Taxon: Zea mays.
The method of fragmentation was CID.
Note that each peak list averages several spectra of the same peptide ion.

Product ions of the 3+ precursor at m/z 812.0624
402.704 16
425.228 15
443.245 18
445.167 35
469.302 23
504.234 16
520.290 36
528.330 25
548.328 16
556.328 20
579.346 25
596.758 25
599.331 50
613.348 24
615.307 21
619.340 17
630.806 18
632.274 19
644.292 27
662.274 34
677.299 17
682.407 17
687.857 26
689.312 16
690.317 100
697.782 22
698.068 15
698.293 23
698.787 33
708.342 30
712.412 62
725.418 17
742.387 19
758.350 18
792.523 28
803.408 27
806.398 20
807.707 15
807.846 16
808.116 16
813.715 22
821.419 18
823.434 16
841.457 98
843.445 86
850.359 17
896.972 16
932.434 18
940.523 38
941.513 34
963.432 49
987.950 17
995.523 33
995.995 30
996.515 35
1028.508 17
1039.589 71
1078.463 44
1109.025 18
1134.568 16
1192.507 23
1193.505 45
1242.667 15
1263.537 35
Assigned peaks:
y6	690.317
y7	803.408
y8	963.432
y9	1078.463
b4	443.245
b5	556.328
b6	613.348
b7	712.412
b8	841.457
b9	940.523
b10	1039.589
y18-NH3++	987.950
a5	528.330
b9 13C	941.513
Proposed sequence: LSELLGVEVVMAN(+0.98)DC(+57.02)IGEEVEK
How sure: 99%
Alternatives: n/a
Mods: deamidation on N13 and carbamidomethylation on C15
Formula: C103H172N24O39S2
Explained intensity: 34%
Bond coverage: 11 of 21